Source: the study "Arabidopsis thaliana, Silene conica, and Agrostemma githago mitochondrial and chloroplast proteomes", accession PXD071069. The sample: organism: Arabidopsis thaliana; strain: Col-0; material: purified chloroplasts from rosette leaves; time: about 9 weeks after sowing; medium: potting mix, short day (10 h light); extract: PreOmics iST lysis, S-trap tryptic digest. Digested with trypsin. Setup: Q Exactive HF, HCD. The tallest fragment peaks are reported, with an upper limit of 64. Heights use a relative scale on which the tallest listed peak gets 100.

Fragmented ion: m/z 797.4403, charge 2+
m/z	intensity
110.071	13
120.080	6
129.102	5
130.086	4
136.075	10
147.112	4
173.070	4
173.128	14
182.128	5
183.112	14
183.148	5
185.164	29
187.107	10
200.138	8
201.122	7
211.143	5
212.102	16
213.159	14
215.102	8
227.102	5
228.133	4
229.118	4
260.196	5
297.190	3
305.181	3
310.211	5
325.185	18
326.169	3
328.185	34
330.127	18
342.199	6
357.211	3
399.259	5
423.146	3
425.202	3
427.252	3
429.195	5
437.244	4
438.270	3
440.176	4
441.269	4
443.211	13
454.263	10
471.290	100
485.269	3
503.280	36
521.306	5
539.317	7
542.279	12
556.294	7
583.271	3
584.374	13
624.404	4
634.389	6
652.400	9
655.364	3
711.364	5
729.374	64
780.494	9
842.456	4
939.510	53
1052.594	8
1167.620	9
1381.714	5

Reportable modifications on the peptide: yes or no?
No modification to report.

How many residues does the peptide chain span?
It contains 15 residues.

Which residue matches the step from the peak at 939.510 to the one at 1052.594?
Observed 113.084, residue mass 113.084, matched to leucine or isoleucine (L/I).

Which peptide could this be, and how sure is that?
1) LVDVDLPIPEPTASK (prob. 0.99)

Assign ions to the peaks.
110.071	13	?
120.080	6	?
129.102	5	y_1-H2O
130.086	4	y_1-NH3
136.075	10	?
147.112	4	y_1
173.070	4	?
173.128	14	?
182.128	5	?
183.112	14	?
183.148	5	LP-CO internal
185.164	29	a_2
187.107	10	VD-CO internal
200.138	8	?
201.122	7	DL-CO internal
211.143	5	LP internal
212.102	16	?
213.159	14	b_2
215.102	8	VD internal
227.102	5	PE internal
228.133	4	?
229.118	4	DL internal
260.196	5	?
297.190	3	?
305.181	3	y_3
310.211	5	?
325.185	18	?
326.169	3	DLP internal
328.185	34	b_3
330.127	18	DVD internal
342.199	6	?
357.211	3	?
399.259	5	a_4
423.146	3	?
425.202	3	PEPT internal
427.252	3	b_4
429.195	5	VDVD internal
437.244	4	?
438.270	3	?
440.176	4	?
441.269	4	?
443.211	13	DVDL internal
454.263	10	?
471.290	100	?
485.269	3	y_5-H2O
503.280	36	y_5
521.306	5	?
539.317	7	?
542.279	12	b_5
556.294	7	?
583.271	3	PEPTAS internal
584.374	13	?
624.404	4	?
634.389	6	?
652.400	9	?
655.364	3	b_6
711.364	5	y_7-H2O
729.374	64	y_7
780.494	9	?
842.456	4	y_8
939.510	53	y_9
1052.594	8	y_10
1167.620	9	y_11
1381.714	5	y_13

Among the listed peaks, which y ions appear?
y1, y3, y5, y7, y8, y9, y10, y11 and y13.

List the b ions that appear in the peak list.
b2, b3, b4, b5 and b6.

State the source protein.
Pentatricopeptide repeat-containing protein At4g16390, chloroplastic (P67, Q8GWE0, Arabidopsis thaliana), residues 71 to 85; the same sequence is also encoded elsewhere (other genes: 1).

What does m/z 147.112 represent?
For m/z 147.112, the assignment is y_1: the last residue (K), charge 1+.